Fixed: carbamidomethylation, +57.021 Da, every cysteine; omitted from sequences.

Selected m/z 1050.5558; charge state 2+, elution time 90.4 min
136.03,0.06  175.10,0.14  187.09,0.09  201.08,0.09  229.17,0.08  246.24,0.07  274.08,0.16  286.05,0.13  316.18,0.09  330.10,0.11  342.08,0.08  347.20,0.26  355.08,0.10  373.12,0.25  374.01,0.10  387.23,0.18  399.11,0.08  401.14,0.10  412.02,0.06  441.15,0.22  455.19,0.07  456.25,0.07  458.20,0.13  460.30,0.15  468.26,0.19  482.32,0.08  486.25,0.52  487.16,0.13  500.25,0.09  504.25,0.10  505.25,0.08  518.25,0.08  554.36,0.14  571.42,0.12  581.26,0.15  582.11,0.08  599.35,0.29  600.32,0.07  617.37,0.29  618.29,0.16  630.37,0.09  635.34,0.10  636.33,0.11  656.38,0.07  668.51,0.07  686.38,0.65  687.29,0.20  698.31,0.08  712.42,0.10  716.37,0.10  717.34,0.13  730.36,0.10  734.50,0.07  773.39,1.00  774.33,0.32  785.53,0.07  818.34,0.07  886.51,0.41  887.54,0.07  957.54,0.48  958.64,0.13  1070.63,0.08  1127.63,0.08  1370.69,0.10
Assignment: LSGEVLMGEGGLAISPEITAR, confident, 99%
Mods: none; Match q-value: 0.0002; Protein match: Uridylate kinase (pyrH, A0ABU5LW38); Order not fixed by the main ion series: L1-S2, G3-E4, G8-G10, P16-E17
Ions assigned:
| m/z | ion |
|---|---|
| 175.10 | y1 |
| 201.08 | b2 |
| 229.17 | y2-NH3 |
| 246.24 | y2 |
| 330.10 | y3-NH3 |
| 347.20 | y3 |
| 387.23 | b4 |
| 458.20 | a5 |
| 460.30 | y4 |
| 468.26 | b5-H2O |
| 486.25 | b5 |
| 487.16 | b5 isotope |
| 581.26 | b6-H2O |
| 599.35 | b6 |
| 600.32 | b6 isotope |
| 668.51 | y6-H2O |
| 686.38 | y6 |
| 687.29 | y6 isotope |
| 712.42 | b7-H2O |
| 730.36 | b7 |
| 773.39 | y7 |
| 774.33 | y7 isotope |
| 886.51 | y8 |
| 887.54 | y8 isotope |
| 957.54 | y9 |
| 958.64 | y9 isotope |
| 1070.63 | y10 |
| 1127.63 | y11 |
| 1370.69 | y14 |

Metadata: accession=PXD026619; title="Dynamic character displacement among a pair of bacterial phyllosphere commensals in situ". Species in the dataset: Rhizobium sp. Leaf68 and Sphingomonas sp. Leaf257. Cleavage enzyme: trypsin. Acquisition details: instrument Orbitrap Fusion, fragmentation HCD. The fragment scans are low resolution (about ±0.5 m/z).